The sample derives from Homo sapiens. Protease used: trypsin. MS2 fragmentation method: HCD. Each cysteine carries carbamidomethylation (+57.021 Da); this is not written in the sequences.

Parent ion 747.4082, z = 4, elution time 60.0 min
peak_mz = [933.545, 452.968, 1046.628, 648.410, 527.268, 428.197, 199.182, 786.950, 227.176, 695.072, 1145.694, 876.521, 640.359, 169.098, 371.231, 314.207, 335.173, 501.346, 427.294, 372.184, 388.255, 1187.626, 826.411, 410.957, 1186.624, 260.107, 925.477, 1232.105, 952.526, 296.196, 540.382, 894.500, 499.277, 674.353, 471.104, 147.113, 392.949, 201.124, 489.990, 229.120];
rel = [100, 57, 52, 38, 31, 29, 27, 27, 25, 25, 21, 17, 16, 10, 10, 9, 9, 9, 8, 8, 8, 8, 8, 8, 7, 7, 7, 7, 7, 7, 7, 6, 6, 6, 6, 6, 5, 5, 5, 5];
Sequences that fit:
  LLSLLEEATTDVEPAMQVIGEVFLQIK 0.99
Monoisotopic mass: 2985.5984 Da | Backbone bonds with an ion: 14 of 26 | Observed mass: 2985.604 Da | Stretches of unproven order: E6-D11, V12-E13, P14-Q17, E21-V22, Q25-I26
Annotated peaks: y1 at 147.113 | int(PA) at 169.098 | a2 at 199.182 | int(LS) at 201.124 | b2 at 227.176 | int(VE) at 229.120 | int(MQ) at 260.107 | b3-H2O at 296.196 | b3 at 314.207 | y3-NH3 at 371.231 | y3 at 388.255 | b4 at 427.294 | int(PAMQ) at 428.197 | y4 at 501.346 | int(PAMQV) at 527.268 | b5 at 540.382 | y5 at 648.410 | y14++ at 786.950 | y7 at 876.521 | y8 at 933.545 | b9-H2O at 952.526 | y9 at 1046.628 | y10 at 1145.694 | b11 at 1186.624 | b11 isotope at 1187.626